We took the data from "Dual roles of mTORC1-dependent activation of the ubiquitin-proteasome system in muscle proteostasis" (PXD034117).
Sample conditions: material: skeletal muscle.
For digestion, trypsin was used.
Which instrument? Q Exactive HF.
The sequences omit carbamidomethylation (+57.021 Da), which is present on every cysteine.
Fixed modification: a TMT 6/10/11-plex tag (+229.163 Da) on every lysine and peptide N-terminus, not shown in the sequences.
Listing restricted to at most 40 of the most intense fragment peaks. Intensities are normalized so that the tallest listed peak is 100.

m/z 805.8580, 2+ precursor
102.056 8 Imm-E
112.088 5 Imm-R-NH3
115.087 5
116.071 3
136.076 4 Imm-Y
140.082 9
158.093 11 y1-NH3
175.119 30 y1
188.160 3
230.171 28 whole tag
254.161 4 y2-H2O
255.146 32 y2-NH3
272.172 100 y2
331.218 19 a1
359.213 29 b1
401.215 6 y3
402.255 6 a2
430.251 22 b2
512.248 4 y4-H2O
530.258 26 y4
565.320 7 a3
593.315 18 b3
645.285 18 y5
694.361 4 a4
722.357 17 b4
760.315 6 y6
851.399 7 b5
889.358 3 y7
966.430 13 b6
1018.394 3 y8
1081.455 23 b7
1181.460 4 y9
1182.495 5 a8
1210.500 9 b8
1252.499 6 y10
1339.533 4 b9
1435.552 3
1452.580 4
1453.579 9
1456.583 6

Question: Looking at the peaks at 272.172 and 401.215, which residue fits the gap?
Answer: The step is 129.043; glutamate (E) has residue mass 129.043 and matches it.

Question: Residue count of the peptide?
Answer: The peptide has 11 residues.

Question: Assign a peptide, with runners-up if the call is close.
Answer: EAYEEDDEEPR (0.99)